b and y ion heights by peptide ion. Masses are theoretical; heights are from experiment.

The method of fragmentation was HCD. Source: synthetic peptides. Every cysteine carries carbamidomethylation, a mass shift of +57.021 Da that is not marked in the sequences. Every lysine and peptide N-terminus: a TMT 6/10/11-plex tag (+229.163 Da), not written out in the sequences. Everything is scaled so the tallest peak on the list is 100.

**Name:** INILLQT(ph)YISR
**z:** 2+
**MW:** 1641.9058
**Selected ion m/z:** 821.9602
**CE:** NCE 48
ProductMz & I(rel) & label \\
175.119 & 44 & y1 \\
262.151 & 14 & y2 \\
343.254 & 48 & b1 \\
375.235 & 6 & y3 \\
457.297 & 100 & b2 \\
538.298 & 14 & y4 \\
570.381 & 78 & b3 \\
683.465 & 50 & b4 \\
796.549 & 16 & b5 \\
924.608 & 4 & b6 \\

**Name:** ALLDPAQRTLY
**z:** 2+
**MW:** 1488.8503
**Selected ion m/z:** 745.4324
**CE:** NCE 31
ProductMz & I(rel) & label \\
301.207 & 12 & b1 \\
414.291 & 10 & b2 \\
527.375 & 7 & b3 \\
547.830 & 5 & b8(2+) \\
552.314 & 1 & y4 \\
598.353 & 3 & b9(2+) \\
642.402 & 100 & b4 \\
654.896 & 6 & b10(2+) \\
810.492 & 4 & b6 \\
848.462 & 82 & y7 \\
938.551 & 2 & b7 \\
963.489 & 2 & y8 \\
1076.573 & 3 & y9 \\
1189.658 & 3 & y10 \\

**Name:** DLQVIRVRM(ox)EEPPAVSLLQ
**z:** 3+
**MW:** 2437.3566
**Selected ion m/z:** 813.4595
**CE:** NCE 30
ProductMz & I(rel) & label \\
147.076 & 100 & y1 \\
260.160 & 74 & y2 \\
345.197 & 16 & b1 \\
743.424 & 74 & b10(2+) \\
807.945 & 58 & b11(2+) \\
824.488 & 37 & y8 \\
940.517 & 5 & b14(2+) \\
990.051 & 11 & b15(2+) \\
1033.567 & 21 & b16(2+) \\
1090.109 & 37 & b17(2+) \\
1146.651 & 21 & b18(2+) \\

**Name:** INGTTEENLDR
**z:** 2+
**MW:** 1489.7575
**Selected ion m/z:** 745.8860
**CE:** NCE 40
ProductMz & I(rel) & label \\
175.119 & 100 & y1 \\
290.146 & 6 & y2 \\
343.254 & 23 & b1 \\
403.230 & 7 & y3 \\
457.297 & 12 & b2 \\
514.319 & 8 & b3 \\
517.273 & 19 & y4 \\
615.366 & 14 & b4 \\
646.315 & 17 & y5 \\
716.414 & 12 & b5 \\
775.358 & 3 & y6 \\
845.457 & 18 & b6 \\
876.406 & 4 & y7 \\
974.499 & 12 & b7 \\
977.453 & 3 & y8 \\
1034.475 & 7 & y9 \\
1088.542 & 12 & b8 \\
1148.518 & 15 & y10 \\

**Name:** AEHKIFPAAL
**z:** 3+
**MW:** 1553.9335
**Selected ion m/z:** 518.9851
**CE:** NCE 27
ProductMz & I(rel) & label \\
132.102 & 7 & y1 \\
203.139 & 9 & y2 \\
274.176 & 1 & y3 \\
284.158 & 2 & b3(2+) \\
371.229 & 26 & y4 \\
462.787 & 13 & b4(2+) \\
518.297 & 7 & y5 \\
519.329 & 76 & b5(2+) \\
592.863 & 100 & b6(2+) \\
641.390 & 2 & b7(2+) \\
676.908 & 23 & b8(2+) \\
712.427 & 19 & b9(2+) \\